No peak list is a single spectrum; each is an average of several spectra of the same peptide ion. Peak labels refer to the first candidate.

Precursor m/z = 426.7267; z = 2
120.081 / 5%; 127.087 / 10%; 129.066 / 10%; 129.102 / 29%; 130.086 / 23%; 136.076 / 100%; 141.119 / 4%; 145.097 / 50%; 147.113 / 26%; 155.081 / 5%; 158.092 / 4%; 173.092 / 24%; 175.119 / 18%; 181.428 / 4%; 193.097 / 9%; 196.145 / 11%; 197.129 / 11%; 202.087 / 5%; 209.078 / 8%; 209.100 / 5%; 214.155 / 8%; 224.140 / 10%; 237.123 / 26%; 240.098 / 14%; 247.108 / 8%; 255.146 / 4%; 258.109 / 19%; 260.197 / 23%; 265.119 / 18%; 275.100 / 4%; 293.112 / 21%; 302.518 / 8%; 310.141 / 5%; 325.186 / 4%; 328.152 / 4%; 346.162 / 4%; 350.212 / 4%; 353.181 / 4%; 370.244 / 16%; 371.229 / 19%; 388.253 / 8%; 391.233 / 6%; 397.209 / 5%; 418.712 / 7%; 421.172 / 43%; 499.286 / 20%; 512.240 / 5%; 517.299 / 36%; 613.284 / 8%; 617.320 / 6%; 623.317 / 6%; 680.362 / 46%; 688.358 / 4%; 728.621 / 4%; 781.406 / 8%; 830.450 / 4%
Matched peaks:
147.11 → y1+
260.20 → y2+
388.25 → y3+
517.30 → y4+
680.36 → y5+
781.41 → y6+
173.09 → b2+
129.10 → y1-H2O+
130.09 → y1-NH3+
370.24 → y3-H2O+
371.23 → y3-NH3+
499.29 → y4-H2O+
155.08 → b2-H2O+
145.10 → a2+
237.12 → int(TY-CO)
240.10 → int(EQ-H2O)
247.11 → int(TY-H2O)
258.11 → int(EQ)
265.12 → int(TY)
275.10 → int(YE-H2O)
293.11 → int(YE)
421.17 → int(YEQ)
136.08 → immonium Y
Rank 1: ATYEQIK
Confidence in the match: 99%
Elemental formula: C38H61N9O13
Theoretical neutral mass: 851.4389 Da
Bond coverage: 6 of 6
Source protein: Glyceraldehyde-3-phosphate dehydrogenase A (gapA, P0A9B2)
Position in protein: 251-257
Organism: Escherichia coli

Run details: In terms of species, the sample is from Escherichia coli. Frag. method: HCD.